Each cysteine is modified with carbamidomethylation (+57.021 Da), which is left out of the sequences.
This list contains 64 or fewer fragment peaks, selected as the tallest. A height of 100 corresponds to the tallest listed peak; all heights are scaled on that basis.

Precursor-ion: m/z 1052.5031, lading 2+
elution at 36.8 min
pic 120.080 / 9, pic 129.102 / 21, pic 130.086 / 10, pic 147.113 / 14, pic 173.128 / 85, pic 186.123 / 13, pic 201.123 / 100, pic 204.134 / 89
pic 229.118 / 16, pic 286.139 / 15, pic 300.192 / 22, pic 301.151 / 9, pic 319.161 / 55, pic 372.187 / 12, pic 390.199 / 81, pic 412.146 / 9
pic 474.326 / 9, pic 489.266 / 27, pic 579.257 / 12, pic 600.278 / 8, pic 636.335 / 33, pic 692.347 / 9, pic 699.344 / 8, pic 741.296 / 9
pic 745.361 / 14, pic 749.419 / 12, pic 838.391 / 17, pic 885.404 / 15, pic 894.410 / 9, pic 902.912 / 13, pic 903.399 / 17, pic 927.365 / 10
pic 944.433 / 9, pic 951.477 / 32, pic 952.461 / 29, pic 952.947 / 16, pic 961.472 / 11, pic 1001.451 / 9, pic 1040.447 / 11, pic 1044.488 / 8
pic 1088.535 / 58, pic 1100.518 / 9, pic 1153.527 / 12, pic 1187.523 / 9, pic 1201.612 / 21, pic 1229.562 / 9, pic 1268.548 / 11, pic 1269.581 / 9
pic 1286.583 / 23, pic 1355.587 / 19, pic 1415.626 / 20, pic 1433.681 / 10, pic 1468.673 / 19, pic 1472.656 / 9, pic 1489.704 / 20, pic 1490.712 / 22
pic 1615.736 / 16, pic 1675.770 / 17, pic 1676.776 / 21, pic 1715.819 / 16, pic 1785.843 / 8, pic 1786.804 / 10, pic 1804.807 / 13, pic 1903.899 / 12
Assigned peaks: nothing assigned
Interpretation: no reliable match

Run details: The sample was obtained from Prevotella intermedia ATCC 25611 = DSM 20706. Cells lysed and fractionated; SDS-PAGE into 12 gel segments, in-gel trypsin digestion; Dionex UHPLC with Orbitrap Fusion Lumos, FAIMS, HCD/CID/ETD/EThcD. Recorded for this sample: strain: ATCC 25611. The protein sample was treated with trypsin for digestion. Spectra from Orbitrap Fusion Lumos.